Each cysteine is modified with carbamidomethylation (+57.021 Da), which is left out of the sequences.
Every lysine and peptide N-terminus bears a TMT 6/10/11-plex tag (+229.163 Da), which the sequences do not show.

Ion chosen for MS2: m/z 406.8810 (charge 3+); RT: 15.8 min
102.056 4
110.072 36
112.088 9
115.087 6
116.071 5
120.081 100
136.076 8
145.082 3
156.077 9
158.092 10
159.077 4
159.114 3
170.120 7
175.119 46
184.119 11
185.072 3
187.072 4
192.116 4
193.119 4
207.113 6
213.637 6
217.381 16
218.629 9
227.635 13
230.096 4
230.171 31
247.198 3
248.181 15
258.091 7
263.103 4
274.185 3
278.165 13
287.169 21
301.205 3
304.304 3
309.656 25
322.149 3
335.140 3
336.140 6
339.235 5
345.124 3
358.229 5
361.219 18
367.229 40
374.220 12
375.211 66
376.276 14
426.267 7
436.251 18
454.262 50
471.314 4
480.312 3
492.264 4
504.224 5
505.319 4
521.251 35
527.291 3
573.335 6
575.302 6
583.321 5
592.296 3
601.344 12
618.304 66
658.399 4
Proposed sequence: HSFPCSVR
Certainty: high
Modifications: only the fixed ones; Theoretical neutral mass: 1217.6178 Da; Precursor error: +2.7 ppm; Explained intensity: 65%; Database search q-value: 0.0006; Protein: BAG cochaperone 4 (Bag4, A0ABZ3NN99); Organism: Rattus norvegicus; Order not fixed by the main ion series: none
Annotated peaks:
110.07	imm H
112.09	imm R-17
120.08	imm F
158.09	y1-17
175.12	y1
184.12	b1^2+
218.63	b2-18^2+
227.64	b2^2+
230.10	int. PC-28
230.17	tag ion
258.09	int. PC
274.19	y2
309.66	y5^2+
339.24	a1
345.12	int. PCS
361.22	y3
367.23	b1
426.27	a2
436.25	b2-18
454.26	b2
504.22	y4-17
521.25	y4
573.34	a3
583.32	b3-18
618.30	y5

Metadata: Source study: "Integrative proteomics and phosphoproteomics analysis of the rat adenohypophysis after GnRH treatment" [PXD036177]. Species sampled: Rattus norvegicus. Experimental condition: material: adenohypophysis; multiplexed conditions: negative control and GnRH (gonadorelin) treated. The digesting enzyme was trypsin. Instrument and fragmentation method: Q Exactive HF, HCD.